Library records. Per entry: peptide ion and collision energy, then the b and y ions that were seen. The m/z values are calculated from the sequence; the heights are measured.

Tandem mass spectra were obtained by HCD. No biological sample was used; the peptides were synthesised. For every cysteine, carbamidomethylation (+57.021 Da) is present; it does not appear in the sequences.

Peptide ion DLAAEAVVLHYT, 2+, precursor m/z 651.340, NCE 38
[120.066, 4.9] = y1
[229.118, 100.0] = b2
[283.129, 8.1] = y2
[300.155, 67.6] = b3
[366.208, 0.7] = y6++
[371.193, 20.8] = b4
[420.188, 51.1] = y3
[500.235, 4.6] = b5
[533.272, 14.9] = y4
[571.272, 5.4] = b6
[632.340, 11.3] = y5
[670.341, 2.4] = b7
[731.409, 6.1] = y6
[769.409, 1.0] = b8
[802.446, 7.2] = y7
[931.488, 4.4] = y8
[1002.525, 4.6] = y9
[1073.563, 3.5] = y10

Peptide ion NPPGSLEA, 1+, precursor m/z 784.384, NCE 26
[212.103, 13.0] = b2
[309.156, 7.1] = b3
[366.177, 4.2] = b4
[453.209, 6.2] = b5
[566.293, 14.8] = b6
[573.288, 38.2] = y6
[670.341, 100.0] = y7
[695.336, 13.1] = b7

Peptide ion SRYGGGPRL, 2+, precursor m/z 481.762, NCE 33
[132.102, 11.6] = y1
[244.140, 29.8] = b2
[288.203, 0.8] = y2
[289.638, 2.1] = b6++
[338.164, 4.0] = b7++
[360.195, 5.0] = y7++
[385.256, 4.4] = y3
[407.204, 7.2] = b3
[416.215, 60.5] = b8++
[438.246, 8.5] = y8++
[442.277, 6.2] = y4
[464.225, 11.9] = b4
[499.299, 18.3] = y5
[521.247, 16.4] = b5
[556.320, 69.5] = y6
[578.268, 73.6] = b6
[675.321, 6.4] = b7
[719.383, 100.0] = y7

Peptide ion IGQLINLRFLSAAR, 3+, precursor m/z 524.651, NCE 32
[171.113, 4.3] = b2
[175.119, 3.5] = y1
[246.156, 0.2] = y2
[299.171, 8.9] = b3
[317.193, 0.6] = y3
[404.225, 2.7] = y4
[410.743, 1.6] = y7++
[412.255, 1.3] = b4
[467.285, 2.6] = y8++
[517.309, 0.9] = y5
[524.307, 12.7] = y9++
[580.849, 27.7] = y10++
[628.380, 0.2] = b11++
[637.391, 35.7] = y11++
[664.378, 2.4] = y6
[701.420, 24.3] = y12++
[729.931, 100.0] = y13++
[1055.636, 0.2] = b9

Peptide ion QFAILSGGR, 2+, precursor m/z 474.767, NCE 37
[175.119, 12.0] = y1
[232.140, 2.2] = y2
[276.134, 9.4] = b2
[289.162, 12.4] = y3
[347.171, 13.9] = b3
[376.194, 60.7] = y4
[489.278, 100.0] = y5
[602.362, 40.2] = y6
[673.399, 87.8] = y7
[820.468, 11.1] = y8

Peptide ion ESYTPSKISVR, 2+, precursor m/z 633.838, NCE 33
[175.119, 9.6] = y1
[217.082, 5.7] = b2
[361.219, 6.0] = y3
[380.145, 4.4] = b3
[393.745, 20.3] = y7++
[444.269, 12.6] = y8++
[474.303, 8.0] = y4
[481.193, 3.9] = b4
[569.317, 7.2] = y10++
[602.398, 3.1] = y5
[689.430, 7.4] = y6
[786.483, 100.0] = y7
[887.531, 17.2] = y8
[1050.594, 5.7] = y9

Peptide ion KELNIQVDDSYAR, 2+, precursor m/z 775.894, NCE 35
[175.119, 33.3] = y1
[246.156, 6.6] = y2
[258.145, 15.9] = b2
[371.229, 30.4] = b3
[409.219, 5.3] = y3
[485.272, 8.1] = b4
[496.251, 87.1] = y4
[598.356, 12.7] = b5
[611.278, 56.8] = y5
[726.305, 39.7] = y6
[726.414, 3.0] = b6
[825.374, 57.4] = y7
[953.432, 100.0] = y8
[1055.537, 3.3] = b9
[1066.516, 53.2] = y9
[1180.559, 51.7] = y10
[1293.643, 40.3] = y11
[1422.686, 16.9] = y12

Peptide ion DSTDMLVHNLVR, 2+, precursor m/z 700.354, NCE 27
[203.066, 9.0] = b2
[274.187, 8.7] = y2
[304.114, 2.5] = b3
[369.224, 7.4] = y6++
[387.271, 7.7] = y3
[419.141, 22.0] = b4
[491.287, 32.9] = y8++
[501.314, 32.7] = y4
[548.800, 16.1] = y9++
[550.181, 24.2] = b5
[599.324, 26.8] = y10++
[638.373, 100.0] = y5
[642.840, 26.2] = y11++
[663.265, 24.8] = b6
[737.442, 94.8] = y6
[762.334, 10.3] = b7
[850.526, 54.4] = y7
[899.393, 11.4] = b8
[981.566, 26.7] = y8
[1013.436, 2.9] = b9
[1096.593, 24.7] = y9
[1126.520, 3.9] = b10
[1197.641, 7.3] = y10
[1225.588, 7.8] = b11